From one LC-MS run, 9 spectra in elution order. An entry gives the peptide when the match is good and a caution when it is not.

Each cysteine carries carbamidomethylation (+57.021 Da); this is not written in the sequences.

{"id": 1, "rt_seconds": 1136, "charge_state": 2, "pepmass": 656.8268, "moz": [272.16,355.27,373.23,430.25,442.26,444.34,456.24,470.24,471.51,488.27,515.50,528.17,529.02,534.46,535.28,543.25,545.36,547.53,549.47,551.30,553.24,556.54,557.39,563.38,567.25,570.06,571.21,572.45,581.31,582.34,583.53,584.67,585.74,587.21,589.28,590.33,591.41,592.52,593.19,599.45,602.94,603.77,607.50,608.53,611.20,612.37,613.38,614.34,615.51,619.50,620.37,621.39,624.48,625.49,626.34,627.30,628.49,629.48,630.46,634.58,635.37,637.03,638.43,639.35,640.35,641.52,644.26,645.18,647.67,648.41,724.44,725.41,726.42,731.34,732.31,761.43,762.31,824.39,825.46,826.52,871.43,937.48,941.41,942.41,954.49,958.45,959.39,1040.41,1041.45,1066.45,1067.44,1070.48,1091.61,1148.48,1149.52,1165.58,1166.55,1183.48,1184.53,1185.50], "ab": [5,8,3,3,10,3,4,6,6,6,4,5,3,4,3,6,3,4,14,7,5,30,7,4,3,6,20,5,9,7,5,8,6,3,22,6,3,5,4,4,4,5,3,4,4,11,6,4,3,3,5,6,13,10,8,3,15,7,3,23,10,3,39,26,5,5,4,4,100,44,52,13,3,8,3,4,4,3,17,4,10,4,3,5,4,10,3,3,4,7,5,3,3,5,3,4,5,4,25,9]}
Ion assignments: no assignments
Proposed sequence: not identified
Observed mass: 1311.639 Da

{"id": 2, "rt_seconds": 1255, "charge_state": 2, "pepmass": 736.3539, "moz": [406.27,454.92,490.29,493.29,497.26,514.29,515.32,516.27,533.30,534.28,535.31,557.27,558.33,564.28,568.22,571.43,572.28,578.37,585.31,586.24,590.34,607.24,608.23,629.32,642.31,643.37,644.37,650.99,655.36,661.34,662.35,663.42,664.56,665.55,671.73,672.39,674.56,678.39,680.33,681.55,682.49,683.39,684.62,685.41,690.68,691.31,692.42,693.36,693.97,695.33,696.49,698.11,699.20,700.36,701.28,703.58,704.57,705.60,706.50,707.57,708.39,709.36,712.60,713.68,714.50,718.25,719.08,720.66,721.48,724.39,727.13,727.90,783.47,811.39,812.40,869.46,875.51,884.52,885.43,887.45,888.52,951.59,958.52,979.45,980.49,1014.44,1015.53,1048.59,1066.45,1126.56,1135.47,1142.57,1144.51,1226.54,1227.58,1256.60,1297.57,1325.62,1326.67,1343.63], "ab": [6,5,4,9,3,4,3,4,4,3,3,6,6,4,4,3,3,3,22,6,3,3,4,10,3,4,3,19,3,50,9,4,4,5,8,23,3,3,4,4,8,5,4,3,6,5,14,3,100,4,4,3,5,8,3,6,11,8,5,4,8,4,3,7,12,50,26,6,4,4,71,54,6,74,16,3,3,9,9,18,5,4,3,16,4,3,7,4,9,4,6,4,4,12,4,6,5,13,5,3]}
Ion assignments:
| m/z | ion |
|---|---|
| 406.27 | y3 |
| 493.29 | y4 |
| 564.28 | y5 |
| 661.34 | y6 |
| 887.45 | y8 |
| 958.52 | y9 |
| 1015.53 | y10 |
| 1144.51 | y11 |
| 650.99 | y12^2 |
| 514.29 | b4 |
| 585.31 | b5 |
| 682.49 | b6 |
| 811.39 | b7 |
| 979.45 | b9 |
| 1066.45 | b10 |
| 1226.54 | b11 |
| 1325.62 | b12 |
| 643.37 | y6-H2O |
| 869.46 | y8-H2O |
| 1126.56 | y11-H2O |
| 497.26 | b4-NH3 |
| 568.22 | b5-NH3 |
| 1048.59 | b10-H2O |
| 557.27 | a5 |
| 727.13 | parent-H2O^2 |
| 586.24 | b5 M+1 |
| 662.35 | y6 M+1 |
| 812.40 | b7 M+1 |
| 888.52 | y8 M+1 |
| 980.49 | b9 M+1 |
| 1227.58 | b11 M+1 |
| 1326.67 | b12 M+1 |
Proposed sequence: [+42.0106]-EREGAPEPASCVK (confidence 70%) or another sequence or form (confidence 30%)
Observed mass: 1470.693 Da

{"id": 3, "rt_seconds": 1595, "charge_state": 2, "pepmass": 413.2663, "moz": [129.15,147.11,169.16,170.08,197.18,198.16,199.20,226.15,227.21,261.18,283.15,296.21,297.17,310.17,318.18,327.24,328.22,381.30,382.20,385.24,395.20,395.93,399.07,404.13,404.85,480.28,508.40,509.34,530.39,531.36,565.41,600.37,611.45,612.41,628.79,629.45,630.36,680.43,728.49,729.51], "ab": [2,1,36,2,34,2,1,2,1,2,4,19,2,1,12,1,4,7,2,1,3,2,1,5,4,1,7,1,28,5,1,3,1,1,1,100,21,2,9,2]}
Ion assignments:
| m/z | ion |
|---|---|
| 318.18 | y3 |
| 530.39 | y5 |
| 629.45 | y6 |
| 728.49 | y7 |
| 197.18 | b2 |
| 296.21 | b3 |
| 508.40 | b5 |
| 129.15 | y1-H2O |
| 169.16 | a2 |
| 381.30 | a4 |
| 509.34 | b5 M+1 |
| 531.36 | y5 M+1 |
| 630.36 | y6 M+1 |
| 729.51 | y7 M+1 |
Proposed sequence: PVVLVGNK (confidence 99%)
PTMs: none | Calculated monoisotopic mass: 824.5120 Da | Precursor error: +7.3 ppm | Backbone bonds with an ion: 4 of 7 | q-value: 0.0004 | Observed mass: 824.518 Da

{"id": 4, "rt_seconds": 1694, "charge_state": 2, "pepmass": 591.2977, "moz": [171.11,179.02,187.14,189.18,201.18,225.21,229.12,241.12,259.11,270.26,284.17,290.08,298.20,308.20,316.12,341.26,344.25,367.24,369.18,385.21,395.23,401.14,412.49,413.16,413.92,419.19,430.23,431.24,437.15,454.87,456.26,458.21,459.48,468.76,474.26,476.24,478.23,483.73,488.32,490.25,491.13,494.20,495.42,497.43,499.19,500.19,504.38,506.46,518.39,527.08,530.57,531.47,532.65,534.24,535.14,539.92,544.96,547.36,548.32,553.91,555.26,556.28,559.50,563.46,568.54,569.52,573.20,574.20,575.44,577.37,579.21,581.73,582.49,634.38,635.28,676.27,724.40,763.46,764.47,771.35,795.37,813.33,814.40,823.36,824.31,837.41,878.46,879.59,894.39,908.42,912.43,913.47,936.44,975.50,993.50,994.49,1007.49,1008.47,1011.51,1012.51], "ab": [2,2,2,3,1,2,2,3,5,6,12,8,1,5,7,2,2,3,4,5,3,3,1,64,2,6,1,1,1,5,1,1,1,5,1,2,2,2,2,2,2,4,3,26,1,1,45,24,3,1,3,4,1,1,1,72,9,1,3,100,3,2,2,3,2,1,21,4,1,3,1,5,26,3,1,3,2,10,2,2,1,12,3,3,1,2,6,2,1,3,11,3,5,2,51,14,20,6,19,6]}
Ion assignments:
| m/z | ion |
|---|---|
| 189.18 | y2 |
| 419.19 | y4 |
| 548.32 | y5 |
| 676.27 | y7 |
| 813.33 | y8 |
| 912.43 | y9 |
| 1011.51 | y10 |
| 270.26 | b3 |
| 369.18 | b4 |
| 577.37 | b6 |
| 634.38 | b7 |
| 763.46 | b8 |
| 878.46 | b9 |
| 993.50 | b10 |
| 553.91 | b11^2 |
| 488.32 | b5-H2O |
| 975.50 | b10-H2O |
| 544.96 | b11-H2O^2 |
| 497.43 | b10^2 or y10-H2O^2 |
| 506.46 | b5 or y10^2 |
| 582.49 | parent-H2O^2 |
| 635.28 | b7 M+1 |
| 764.47 | b8 M+1 |
| 814.40 | y8 M+1 |
| 879.59 | b9 M+1 |
| 913.47 | y9 M+1 |
| 994.49 | b10 M+1 |
| 1012.51 | y10 M+1 |
Proposed sequence: AVVVHAGEDDLG (confidence 99%)
PTMs: none | Calculated monoisotopic mass: 1180.5724 Da | Precursor error: +7.1 ppm | Backbone bonds with an ion: 10 of 11 | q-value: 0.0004 | Observed mass: 1180.581 Da

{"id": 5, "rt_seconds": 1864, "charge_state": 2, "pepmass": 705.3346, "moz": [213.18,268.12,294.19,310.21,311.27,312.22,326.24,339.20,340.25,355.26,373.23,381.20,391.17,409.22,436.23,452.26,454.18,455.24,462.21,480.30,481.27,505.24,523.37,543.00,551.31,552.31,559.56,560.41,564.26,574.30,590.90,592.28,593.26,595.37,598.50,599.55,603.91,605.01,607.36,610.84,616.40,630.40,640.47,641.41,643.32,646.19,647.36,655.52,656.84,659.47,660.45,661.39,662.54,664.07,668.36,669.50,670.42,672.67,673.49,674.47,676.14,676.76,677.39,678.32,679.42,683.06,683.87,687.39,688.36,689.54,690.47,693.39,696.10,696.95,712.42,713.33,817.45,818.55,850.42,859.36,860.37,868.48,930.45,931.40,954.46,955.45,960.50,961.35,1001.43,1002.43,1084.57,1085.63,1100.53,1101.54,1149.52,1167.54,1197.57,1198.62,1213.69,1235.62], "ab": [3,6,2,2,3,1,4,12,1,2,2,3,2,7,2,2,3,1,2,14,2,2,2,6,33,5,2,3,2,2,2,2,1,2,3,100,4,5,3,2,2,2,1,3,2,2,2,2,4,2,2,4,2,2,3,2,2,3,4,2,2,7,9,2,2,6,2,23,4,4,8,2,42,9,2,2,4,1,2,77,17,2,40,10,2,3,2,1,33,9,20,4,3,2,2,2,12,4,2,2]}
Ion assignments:
| m/z | ion |
|---|---|
| 859.36 | y6 |
| 930.45 | y7 |
| 1001.43 | y8 |
| 1100.53 | y9 |
| 1197.57 | y10 |
| 599.55 | y10^2 |
| 656.84 | y11^2 |
| 213.18 | b2 |
| 310.21 | b3 |
| 409.22 | b4 |
| 480.30 | b5 |
| 551.31 | b6 |
| 391.17 | b4-H2O |
| 381.20 | a4 |
| 452.26 | a5 |
| 696.10 | parent-H2O^2 |
| 481.27 | b5 M+1 |
| 552.31 | b6 M+1 |
| 860.37 | y6 M+1 |
| 931.40 | y7 M+1 |
| 1002.43 | y8 M+1 |
| 1101.54 | y9 M+1 |
| 1198.62 | y10 M+1 |
Proposed sequence: PDPVAAPYCYTR (confidence 98%)
PTMs: only the fixed ones | Calculated monoisotopic mass: 1408.6445 Da | Precursor error: +7.2 ppm | Backbone bonds with an ion: 6 of 11 | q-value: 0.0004 | Observed mass: 1408.655 Da

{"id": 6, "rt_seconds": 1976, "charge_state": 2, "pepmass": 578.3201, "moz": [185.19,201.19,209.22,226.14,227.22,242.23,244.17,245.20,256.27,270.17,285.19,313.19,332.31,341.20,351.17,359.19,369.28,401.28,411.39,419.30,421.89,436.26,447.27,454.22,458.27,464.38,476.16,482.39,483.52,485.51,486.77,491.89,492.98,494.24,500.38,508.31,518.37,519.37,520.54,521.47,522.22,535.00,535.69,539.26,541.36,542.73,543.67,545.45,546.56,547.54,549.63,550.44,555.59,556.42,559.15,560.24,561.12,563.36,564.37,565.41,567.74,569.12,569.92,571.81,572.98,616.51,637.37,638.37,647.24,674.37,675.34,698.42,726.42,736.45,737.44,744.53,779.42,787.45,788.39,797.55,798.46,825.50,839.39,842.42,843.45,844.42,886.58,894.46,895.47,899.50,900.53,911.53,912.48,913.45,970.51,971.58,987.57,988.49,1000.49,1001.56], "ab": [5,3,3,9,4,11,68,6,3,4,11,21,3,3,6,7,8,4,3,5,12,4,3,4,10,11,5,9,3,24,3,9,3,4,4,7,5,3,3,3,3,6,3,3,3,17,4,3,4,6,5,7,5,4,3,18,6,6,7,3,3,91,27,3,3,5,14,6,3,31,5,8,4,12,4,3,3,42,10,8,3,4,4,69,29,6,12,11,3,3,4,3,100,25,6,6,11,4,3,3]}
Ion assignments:
| m/z | ion |
|---|---|
| 244.17 | y2 |
| 359.19 | y3 |
| 458.27 | y4 |
| 674.37 | y6 |
| 787.45 | y7 |
| 886.58 | y8 |
| 987.57 | y9 |
| 542.73 | y10^2 |
| 270.17 | b3 |
| 369.28 | b4 |
| 482.39 | b5 |
| 698.42 | b7 |
| 797.55 | b8 |
| 912.48 | b9 |
| 226.14 | y2-H2O |
| 970.51 | y9-NH3 |
| 485.51 | y9-H2O^2 |
| 351.17 | b4-H2O |
| 464.38 | b5-H2O |
| 779.42 | b8-H2O |
| 894.46 | b9-H2O |
| 242.23 | a3 |
| 569.12 | parent-H2O^2 |
| 483.52 | b5 M+1 |
| 675.34 | y6 M+1 |
| 788.39 | y7 M+1 |
| 798.46 | b8 M+1 |
| 895.47 | b9-H2O M+1 |
| 913.45 | b9 M+1 |
| 988.49 | y9 M+1 |
Proposed sequence: APTVLTDVDPK (confidence 99%)
PTMs: none | Calculated monoisotopic mass: 1154.6183 Da | Precursor error: +6.3 ppm | Backbone bonds with an ion: 8 of 10 | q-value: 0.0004 | Observed mass: 1154.626 Da

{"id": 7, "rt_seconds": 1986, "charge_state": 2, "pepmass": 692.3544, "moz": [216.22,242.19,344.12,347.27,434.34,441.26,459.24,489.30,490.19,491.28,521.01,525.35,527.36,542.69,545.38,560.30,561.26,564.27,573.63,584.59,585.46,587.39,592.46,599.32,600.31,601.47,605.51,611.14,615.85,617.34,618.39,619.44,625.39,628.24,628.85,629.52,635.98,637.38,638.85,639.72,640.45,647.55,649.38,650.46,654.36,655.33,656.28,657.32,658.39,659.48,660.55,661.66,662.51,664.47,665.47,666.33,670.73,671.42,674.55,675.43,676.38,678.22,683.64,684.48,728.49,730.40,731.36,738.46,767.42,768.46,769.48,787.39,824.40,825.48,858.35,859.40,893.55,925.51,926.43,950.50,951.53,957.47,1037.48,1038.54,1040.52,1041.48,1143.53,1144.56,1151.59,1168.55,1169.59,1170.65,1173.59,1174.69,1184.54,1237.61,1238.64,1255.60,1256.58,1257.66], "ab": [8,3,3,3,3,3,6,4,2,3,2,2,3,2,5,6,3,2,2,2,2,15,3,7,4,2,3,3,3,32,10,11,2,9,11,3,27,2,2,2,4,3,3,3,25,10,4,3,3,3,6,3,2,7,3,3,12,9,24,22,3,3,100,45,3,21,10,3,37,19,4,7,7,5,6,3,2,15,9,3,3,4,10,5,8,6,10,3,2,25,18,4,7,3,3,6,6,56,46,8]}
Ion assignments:
| m/z | ion |
|---|---|
| 216.22 | y2 |
| 344.12 | y3 |
| 459.24 | y4 |
| 560.30 | y5 |
| 617.34 | y6 |
| 730.40 | y7 |
| 893.55 | y8 |
| 950.50 | y9 |
| 1037.48 | y10 |
| 1184.54 | y11 |
| 1255.60 | y12 |
| 628.24 | y12^2 |
| 347.27 | b3 |
| 434.34 | b4 |
| 491.28 | b5 |
| 654.36 | b6 |
| 767.42 | b7 |
| 824.40 | b8 |
| 925.51 | b9 |
| 1040.52 | b10 |
| 1168.55 | b11 |
| 441.26 | y4-H2O |
| 599.32 | y6-H2O |
| 1238.64 | y12-NH3 |
| 637.38 | b6-NH3 |
| 1151.59 | b11-NH3 |
| 619.44 | b12^2 or y12-H2O^2 |
| 683.64 | parent-H2O^2 |
| 561.26 | y5 M+1 |
| 618.39 | y6 M+1 |
| 655.33 | b6 M+1 |
| 731.36 | y7 M+1 |
| 768.46 | b7 M+1 |
| 926.43 | b9 M+1 |
| 1038.54 | y10 M+1 |
| 1041.48 | b10 M+1 |
| 1169.59 | b11 M+1 |
| 1256.58 | y12 M+1 |
Proposed sequence: KAFSGYLGTDQS[-18.0106]K (confidence 90%)
PTMs: dehydration on S12 | Calculated monoisotopic mass: 1382.6830 Da | Precursor error: +8.1 ppm | Backbone bonds with an ion: 11 of 12 | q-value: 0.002 | Observed mass: 1382.694 Da

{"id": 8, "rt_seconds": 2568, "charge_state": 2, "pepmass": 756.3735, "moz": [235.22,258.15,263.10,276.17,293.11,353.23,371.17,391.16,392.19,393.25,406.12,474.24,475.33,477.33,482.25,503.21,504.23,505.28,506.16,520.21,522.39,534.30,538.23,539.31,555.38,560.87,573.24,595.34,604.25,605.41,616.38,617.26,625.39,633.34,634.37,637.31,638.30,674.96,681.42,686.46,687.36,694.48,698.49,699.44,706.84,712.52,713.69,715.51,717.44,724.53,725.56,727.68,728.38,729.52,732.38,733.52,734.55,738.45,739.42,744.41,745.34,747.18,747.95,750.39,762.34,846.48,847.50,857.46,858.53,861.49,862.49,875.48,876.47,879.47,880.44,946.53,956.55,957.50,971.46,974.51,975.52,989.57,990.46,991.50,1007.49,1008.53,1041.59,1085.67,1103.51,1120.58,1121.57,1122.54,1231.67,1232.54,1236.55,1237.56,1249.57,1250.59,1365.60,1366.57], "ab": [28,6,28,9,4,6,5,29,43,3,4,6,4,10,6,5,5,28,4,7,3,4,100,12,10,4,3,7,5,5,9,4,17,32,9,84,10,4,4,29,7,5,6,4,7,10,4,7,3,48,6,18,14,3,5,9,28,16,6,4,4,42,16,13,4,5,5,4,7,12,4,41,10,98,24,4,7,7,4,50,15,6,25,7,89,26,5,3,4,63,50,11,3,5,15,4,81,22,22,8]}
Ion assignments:
| m/z | ion |
|---|---|
| 276.17 | y2 |
| 391.16 | y3 |
| 538.23 | y4 |
| 637.31 | y5 |
| 750.39 | y6 |
| 879.47 | y7 |
| 1007.49 | y8 |
| 1120.58 | y9 |
| 560.87 | y9^2 |
| 1249.57 | y10 |
| 625.39 | y10^2 |
| 263.10 | b2 |
| 392.19 | b3 |
| 505.28 | b4 |
| 633.34 | b5 |
| 762.34 | b6 |
| 875.48 | b7 |
| 974.51 | b8 |
| 1236.55 | b10 |
| 1365.60 | b11 |
| 258.15 | y2-H2O |
| 520.21 | y4-H2O |
| 732.38 | y6-H2O |
| 861.49 | y7-H2O |
| 989.57 | y8-H2O |
| 990.46 | y8-NH3 |
| 1231.67 | y10-H2O |
| 1232.54 | y10-NH3 |
| 744.41 | b6-H2O |
| 745.34 | b6-NH3 |
| 857.46 | b7-H2O |
| 858.53 | b7-NH3 |
| 956.55 | b8-H2O |
| 235.22 | a2 |
| 477.33 | a4 |
| 847.50 | a7 |
| 946.53 | a8 |
| 616.38 | b5-NH3 or y10-H2O^2 |
| 747.18 | parent-H2O^2 |
| 393.25 | b3 M+1 |
| 506.16 | b4 M+1 |
| 539.31 | y4 M+1 |
| 634.37 | b5 M+1 |
| 638.30 | y5 M+1 |
| 876.47 | b7 M+1 |
| 880.44 | y7 M+1 |
| 975.52 | b8 M+1 |
| 991.50 | y8-NH3 M+1 |
| 1008.53 | y8 M+1 |
| 1237.56 | b10 M+1 |
| 1250.59 | y10 M+1 |
| 1366.57 | b11 M+1 |
Proposed sequence: YVELQELVM[+15.9949]DEK (confidence 99%)
PTMs: oxidation on M9 | Calculated monoisotopic mass: 1510.7225 Da | Precursor error: +6.6 ppm | Backbone bonds with an ion: 10 of 11 | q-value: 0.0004 | Observed mass: 1510.732 Da

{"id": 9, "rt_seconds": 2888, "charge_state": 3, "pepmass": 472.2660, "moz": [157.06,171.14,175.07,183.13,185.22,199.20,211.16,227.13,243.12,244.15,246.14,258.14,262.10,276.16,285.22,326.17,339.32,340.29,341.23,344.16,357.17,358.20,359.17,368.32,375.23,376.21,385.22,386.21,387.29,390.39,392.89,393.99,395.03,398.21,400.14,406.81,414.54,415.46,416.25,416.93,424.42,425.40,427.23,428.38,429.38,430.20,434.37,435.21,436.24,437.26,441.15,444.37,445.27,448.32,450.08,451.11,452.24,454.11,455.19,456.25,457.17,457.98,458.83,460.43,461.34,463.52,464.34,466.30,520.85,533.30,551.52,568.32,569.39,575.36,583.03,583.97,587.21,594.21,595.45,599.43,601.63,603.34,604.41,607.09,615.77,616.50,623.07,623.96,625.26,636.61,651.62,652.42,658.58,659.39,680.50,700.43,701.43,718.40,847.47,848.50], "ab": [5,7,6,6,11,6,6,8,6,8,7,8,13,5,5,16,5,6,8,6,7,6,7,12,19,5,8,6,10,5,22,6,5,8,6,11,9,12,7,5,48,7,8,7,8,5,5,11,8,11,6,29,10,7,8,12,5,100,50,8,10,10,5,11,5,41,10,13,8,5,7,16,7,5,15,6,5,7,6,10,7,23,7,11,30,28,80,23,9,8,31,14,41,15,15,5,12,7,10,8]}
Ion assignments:
| m/z | ion |
|---|---|
| 276.16 | y2 |
| 375.23 | y3 |
| 603.34 | y5 |
| 847.47 | y7 |
| 424.42 | y7^2 |
| 623.07 | y10^2 |
| 658.58 | y11^2 |
| 171.14 | b2 |
| 568.32 | b5 |
| 406.81 | b7^2 |
| 258.14 | y2-H2O |
| 457.17 | y4-NH3 |
| 437.26 | b4-H2O |
| 466.30 | parent-H2O^3 |
| 376.21 | y3 M+1 |
| 569.39 | b5 M+1 |
| 604.41 | y5 M+1 |
Proposed sequence: VAFHIPFEVVEK (confidence 99%)
PTMs: none | Calculated monoisotopic mass: 1413.7656 Da | Precursor error: +7.4 ppm | Backbone bonds with an ion: 6 of 11 | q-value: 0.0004 | Observed mass: 1413.776 Da

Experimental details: Data were collected with CID fragmentation on Orbitrap Fusion ETD. Expect fragment mass errors of up to 0.5 m/z. The sample consists of synthetic peptides.